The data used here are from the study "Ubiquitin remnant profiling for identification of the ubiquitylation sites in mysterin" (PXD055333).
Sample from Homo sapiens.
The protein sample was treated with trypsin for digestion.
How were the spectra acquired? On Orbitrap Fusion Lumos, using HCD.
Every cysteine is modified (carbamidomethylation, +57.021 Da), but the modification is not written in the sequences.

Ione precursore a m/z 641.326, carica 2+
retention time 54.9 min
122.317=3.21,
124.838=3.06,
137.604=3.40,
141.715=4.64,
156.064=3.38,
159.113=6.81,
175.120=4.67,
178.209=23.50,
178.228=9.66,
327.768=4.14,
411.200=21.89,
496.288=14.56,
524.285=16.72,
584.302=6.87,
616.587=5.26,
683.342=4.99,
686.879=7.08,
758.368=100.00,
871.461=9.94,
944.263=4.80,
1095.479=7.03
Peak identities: 175.120 y1; 758.368 y6; 871.461 y7; 411.200 b3; 524.285 b4; 496.288 a4
Best candidate: [-17.0265]-QGK[+114.0429]IPDEELR (0.90)
Backbone bonds with an ion: 3 of 9
Neutral mass: 1280.637 Da